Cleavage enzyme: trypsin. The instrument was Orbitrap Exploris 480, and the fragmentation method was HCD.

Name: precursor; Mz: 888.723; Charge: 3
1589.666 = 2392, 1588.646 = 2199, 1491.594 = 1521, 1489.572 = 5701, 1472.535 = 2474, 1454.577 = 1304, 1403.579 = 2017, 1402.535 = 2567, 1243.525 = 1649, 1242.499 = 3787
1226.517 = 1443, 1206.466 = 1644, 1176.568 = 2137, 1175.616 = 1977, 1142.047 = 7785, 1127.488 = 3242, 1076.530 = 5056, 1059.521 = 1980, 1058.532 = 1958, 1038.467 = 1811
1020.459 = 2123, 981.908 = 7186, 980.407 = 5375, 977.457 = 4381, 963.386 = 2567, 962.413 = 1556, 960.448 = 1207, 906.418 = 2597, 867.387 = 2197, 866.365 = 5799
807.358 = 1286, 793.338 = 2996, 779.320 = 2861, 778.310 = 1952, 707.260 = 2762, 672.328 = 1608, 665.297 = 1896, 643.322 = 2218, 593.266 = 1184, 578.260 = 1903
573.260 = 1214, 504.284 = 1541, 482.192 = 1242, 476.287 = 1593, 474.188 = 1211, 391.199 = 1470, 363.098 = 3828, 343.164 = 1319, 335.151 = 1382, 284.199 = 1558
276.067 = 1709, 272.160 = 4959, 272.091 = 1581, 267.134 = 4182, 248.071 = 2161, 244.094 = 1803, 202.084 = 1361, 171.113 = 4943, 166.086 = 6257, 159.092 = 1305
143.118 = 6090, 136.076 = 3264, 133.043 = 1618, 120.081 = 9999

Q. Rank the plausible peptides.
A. {"GILGYTEDQVVSC(cam)DFNSNSHSSTF": 0.99}

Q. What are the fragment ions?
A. y1 166.09, y2 267.13, y5 578.26, y6 665.30, y7 779.32, y8 866.37, y9 980.41, y10 1127.49, y11 1242.50, y12 1402.54, y13 1489.57, y14 1588.65, b2 171.11, b3 284.20, b5 504.28, b9 977.46, b10 1076.53, b11 1175.62, y9-H2O 962.41, y9-NH3 963.39, y9-NH3²⁺ 482.19, y13-NH3 1472.54, b9-NH3 960.45, b10-H2O 1058.53, a2 143.12, a5 476.29, internal-NS 202.08, internal-DQ 244.09, internal-SC(cam) 248.07, internal-C(cam)D 276.07, internal-DQV 343.16, internal-SC(cam)D 363.10, internal-TEDQ 474.19, imm(F) 120.08, imm(C(cam)) 133.04, imm(Y) 136.08

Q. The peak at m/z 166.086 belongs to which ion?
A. The peak at m/z 166.086 comes from y1, that is, the last residue (F), charge 1+.

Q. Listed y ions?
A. y1, y2, y5, y6, y7, y8, y9, y10, y11, y12, y13 and y14.

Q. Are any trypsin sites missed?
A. There are none.